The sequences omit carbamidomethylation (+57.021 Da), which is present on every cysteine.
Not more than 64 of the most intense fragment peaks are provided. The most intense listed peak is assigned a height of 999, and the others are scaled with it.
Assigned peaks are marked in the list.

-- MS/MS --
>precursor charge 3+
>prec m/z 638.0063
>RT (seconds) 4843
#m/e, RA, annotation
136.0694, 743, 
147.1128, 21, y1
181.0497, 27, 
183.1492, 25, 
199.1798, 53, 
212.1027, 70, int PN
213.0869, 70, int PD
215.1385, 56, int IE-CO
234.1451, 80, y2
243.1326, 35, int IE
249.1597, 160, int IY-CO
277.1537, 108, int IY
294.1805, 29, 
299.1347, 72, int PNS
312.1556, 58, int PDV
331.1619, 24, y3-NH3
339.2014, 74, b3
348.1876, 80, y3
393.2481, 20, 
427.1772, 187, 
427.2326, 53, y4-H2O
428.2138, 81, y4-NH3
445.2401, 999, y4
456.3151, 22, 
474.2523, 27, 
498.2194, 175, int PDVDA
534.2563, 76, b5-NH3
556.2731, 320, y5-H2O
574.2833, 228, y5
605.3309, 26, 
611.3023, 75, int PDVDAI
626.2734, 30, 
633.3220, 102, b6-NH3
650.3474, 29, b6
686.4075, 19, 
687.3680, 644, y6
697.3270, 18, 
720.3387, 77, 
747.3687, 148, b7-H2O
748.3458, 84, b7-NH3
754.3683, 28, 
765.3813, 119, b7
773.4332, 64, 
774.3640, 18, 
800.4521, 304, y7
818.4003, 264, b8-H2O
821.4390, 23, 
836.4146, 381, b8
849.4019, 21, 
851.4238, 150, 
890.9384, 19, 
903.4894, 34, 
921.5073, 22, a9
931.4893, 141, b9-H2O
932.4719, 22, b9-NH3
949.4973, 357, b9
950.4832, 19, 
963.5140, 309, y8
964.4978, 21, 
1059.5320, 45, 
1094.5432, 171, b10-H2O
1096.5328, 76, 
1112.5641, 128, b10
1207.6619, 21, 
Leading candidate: QPIPDVDAIYLIEPNSK
Certainty: 99%
Modifications: none
Molecular formula: C87H138N20O28
Error: -1.0 ppm
Bonds covered: 12 of 16
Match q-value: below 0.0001

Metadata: The sample material stems from Sordaria macrospora. Recorded for this sample: strain: R19027 (wild type); genotype: wild type; genome: PRJNA391581; material: mycelium; time: 7 days; medium: BMM liquid medium; method: trypsin digestion, pH 8. The protease here was trypsin.